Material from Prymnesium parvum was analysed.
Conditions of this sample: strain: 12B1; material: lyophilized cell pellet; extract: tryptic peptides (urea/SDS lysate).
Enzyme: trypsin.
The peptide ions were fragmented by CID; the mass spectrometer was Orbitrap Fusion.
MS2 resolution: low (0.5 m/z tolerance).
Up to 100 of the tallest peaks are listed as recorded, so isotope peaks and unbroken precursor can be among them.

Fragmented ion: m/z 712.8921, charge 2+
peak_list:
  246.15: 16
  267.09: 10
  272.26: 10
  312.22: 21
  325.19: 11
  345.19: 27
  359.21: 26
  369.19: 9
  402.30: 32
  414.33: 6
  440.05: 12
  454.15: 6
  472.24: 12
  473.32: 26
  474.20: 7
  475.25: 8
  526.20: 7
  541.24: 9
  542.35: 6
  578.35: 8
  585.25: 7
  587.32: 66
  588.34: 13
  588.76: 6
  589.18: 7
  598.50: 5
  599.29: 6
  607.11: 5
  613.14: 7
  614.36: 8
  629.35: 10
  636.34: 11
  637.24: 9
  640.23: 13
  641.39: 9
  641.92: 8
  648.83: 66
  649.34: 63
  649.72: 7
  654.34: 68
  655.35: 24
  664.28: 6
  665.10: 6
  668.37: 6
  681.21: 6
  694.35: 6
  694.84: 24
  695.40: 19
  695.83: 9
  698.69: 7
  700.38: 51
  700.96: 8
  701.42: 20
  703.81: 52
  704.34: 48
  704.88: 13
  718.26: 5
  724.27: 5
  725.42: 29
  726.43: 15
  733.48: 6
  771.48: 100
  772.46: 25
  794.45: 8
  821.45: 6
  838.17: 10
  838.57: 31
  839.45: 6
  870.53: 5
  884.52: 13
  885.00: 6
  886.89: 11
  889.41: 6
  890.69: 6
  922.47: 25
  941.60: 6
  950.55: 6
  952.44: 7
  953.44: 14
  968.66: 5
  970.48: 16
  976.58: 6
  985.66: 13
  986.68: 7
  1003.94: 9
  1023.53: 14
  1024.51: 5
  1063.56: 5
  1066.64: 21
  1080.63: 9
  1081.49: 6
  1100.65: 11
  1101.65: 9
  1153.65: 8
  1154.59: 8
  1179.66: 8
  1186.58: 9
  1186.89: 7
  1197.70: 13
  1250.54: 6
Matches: {"GAPVDTLALNAGVAR": "confident, 99%"}
Chemical formula: C61H105N19O20; Theoretical neutral mass: 1423.7783 Da; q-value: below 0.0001; Source protein: protochlorophyllide reductase (AB1Y20_010278, A0AB34K7H8); Position in protein: 144-158; Organism: Prymnesium parvum; Order not fixed by the main ion series: G1-A2, P3-V4, A14-R15
Peak assignments: 246.15 y2 | 345.19 y3 | 402.30 y4 | 473.32 y5 | 587.32 y6 | 700.38 y7 | 771.48 y8 | 884.52 y9 | 985.66 y10 | 1100.65 y11 | 648.83 y13^2 | 325.19 b4 | 541.24 b6 | 654.34 b7 | 725.42 b8 | 838.57 b9 | 952.44 b10 | 1023.53 b11 | 1080.63 b12 | 1179.66 b13 | 968.66 y10-NH3 | 636.34 b7-H2O | 1063.56 b12-NH3 | 703.81 p-H2O^2 | 474.20 y5 iso1 | 588.34 y6 iso1 | 655.35 b7 iso1 | 726.43 b8 iso1 | 772.46 y8 iso1 | 839.45 b9 iso1 | 986.68 y10 iso1 | 1024.51 b11 iso1 | 1081.49 b12 iso1 | 1101.65 y11 iso1